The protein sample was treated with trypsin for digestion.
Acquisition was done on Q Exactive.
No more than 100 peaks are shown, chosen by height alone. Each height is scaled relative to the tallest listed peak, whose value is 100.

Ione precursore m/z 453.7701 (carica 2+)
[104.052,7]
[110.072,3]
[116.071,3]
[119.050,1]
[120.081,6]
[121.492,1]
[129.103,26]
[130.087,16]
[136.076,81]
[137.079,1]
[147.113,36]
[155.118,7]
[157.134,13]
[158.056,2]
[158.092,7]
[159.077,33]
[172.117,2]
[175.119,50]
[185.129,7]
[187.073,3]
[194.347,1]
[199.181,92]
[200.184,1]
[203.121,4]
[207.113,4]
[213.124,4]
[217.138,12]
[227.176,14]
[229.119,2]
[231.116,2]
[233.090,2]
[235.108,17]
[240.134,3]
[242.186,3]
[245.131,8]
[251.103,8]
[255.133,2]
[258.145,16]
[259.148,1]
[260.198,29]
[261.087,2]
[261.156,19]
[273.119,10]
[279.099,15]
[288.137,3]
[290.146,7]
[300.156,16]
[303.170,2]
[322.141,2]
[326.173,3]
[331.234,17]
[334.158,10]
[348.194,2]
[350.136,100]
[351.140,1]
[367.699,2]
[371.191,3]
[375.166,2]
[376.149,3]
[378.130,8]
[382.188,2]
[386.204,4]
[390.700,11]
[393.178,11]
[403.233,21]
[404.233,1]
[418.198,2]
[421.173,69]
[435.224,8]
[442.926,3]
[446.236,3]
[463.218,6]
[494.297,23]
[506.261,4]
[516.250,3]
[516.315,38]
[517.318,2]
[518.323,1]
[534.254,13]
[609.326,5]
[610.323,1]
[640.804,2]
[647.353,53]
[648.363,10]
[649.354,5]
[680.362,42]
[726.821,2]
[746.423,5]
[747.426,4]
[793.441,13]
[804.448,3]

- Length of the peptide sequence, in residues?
  Residues: 8.

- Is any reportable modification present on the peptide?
  No, none.

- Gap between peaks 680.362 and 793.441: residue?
  The residue mass of leucine or isoleucine (L/I) is 113.084, which matches the gap of 113.079.

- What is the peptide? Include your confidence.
  - ILADYAIK [0.99]

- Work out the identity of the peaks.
    147.113 y1
  260.198 y2
  331.234 y3
  494.297 y4
  609.326 y5
  680.362 y6
  793.441 y7
  227.176 b2
  129.103 y1-18
  130.087 y1-17
  242.186 y2-18
  199.181 a2
  300.156 internal LAD
  348.194 internal YAI
  350.136 internal ADY
  421.173 internal ADYA
  463.218 internal LADY
  136.076 imm(Y)
  137.079 imm(Y)+i
  200.184 a2+i
  351.140 internal ADY+i
Probable second peptide in the scan: TGVMLIDR (2+, m/z 452.75): b2 159.077, y1 175.119, b3 258.145, y2 290.146, y3 403.233, y4 516.315, y5 647.353, y6 746.423